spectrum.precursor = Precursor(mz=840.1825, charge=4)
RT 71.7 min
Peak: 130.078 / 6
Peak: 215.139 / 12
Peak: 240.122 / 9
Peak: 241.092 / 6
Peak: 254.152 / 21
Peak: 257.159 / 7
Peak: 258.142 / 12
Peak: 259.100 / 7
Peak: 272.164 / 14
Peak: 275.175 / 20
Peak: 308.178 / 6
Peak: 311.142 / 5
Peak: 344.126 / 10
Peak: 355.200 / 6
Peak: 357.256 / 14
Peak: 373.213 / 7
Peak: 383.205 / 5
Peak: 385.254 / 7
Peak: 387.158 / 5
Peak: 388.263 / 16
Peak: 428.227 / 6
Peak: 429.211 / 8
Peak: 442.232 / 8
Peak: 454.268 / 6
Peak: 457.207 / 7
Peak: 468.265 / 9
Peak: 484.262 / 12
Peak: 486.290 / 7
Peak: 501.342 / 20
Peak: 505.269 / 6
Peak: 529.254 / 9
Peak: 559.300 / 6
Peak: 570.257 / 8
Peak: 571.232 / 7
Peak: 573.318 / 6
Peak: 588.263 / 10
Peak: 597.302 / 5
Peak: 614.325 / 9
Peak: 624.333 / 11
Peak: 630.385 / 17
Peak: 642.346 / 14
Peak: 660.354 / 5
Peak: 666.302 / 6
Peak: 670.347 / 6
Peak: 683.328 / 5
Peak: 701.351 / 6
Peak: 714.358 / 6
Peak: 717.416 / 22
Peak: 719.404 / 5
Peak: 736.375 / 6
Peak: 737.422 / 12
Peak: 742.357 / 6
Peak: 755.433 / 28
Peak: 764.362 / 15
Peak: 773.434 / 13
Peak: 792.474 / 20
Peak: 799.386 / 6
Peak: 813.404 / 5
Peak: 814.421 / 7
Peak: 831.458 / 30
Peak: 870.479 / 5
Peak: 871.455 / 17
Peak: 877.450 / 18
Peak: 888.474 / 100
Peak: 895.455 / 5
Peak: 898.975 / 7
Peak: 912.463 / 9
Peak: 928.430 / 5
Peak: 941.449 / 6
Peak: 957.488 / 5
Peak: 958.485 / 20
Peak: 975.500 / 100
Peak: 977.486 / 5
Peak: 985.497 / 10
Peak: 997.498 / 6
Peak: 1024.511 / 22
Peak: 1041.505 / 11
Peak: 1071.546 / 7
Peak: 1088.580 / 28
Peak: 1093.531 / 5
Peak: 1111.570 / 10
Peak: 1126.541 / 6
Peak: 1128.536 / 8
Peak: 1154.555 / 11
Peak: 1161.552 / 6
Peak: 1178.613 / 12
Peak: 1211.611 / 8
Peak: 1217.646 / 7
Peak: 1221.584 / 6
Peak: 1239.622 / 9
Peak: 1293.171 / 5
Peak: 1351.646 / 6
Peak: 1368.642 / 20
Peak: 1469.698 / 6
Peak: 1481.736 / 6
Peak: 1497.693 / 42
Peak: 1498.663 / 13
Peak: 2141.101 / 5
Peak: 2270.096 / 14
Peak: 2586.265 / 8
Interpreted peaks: 215.139 (b2); 241.092 (internal SGN-H2O); 254.152 (b3-H2O); 257.159 (y2-H2O); 258.142 (y2-NH3); 259.100 (internal SGN); 272.164 (b3); 275.175 (y2); 344.126 (internal PDM); 373.213 (internal TGLT); 385.254 (b4); 388.263 (y3); 457.207 (internal IPDM); 468.265 (b5-H2O); 486.290 (b5); 501.342 (y4); 573.318 (b6); 630.385 (y5); 642.346 (b7-H2O); 660.354 (b7); 717.416 (y6); 755.433 (b8-H2O); 773.434 (b8); 814.421 (y7-NH3); 831.458 (y7); 870.479 (b9); 871.455 (y8-NH3); 888.474 (y8); 898.975 (b17++); 957.488 (y9-H2O); 958.485 (y9-NH3); 975.500 (y9); 985.497 (b10); 997.498 (b19-H2O++); 1071.546 (y10-NH3); 1088.580 (y10); 1126.541 (b21-H2O++); 1178.613 (y21-NH3++); 1211.611 (b12-H2O); 1217.646 (y11); 1293.171 (y23++); 2141.101 (b20); 2270.096 (b21)
Hits:
1. LTGLTSSIPDMILGHLFSQEELSGNSELIQK	99%
Molecular formula: C147H241N37O50S
Calculated monoisotopic mass: 3356.7174 Da
Precursor mass error: -4.9 ppm
Intensity explained: 57%
Backbone bonds with an ion: 20 of 30
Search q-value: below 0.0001
Measured neutral mass: 3356.701 Da
Order not shown by the fragments: L1-T2, M11-F17, S18-E20, Q30-K31

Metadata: The enzyme used for digestion was trypsin.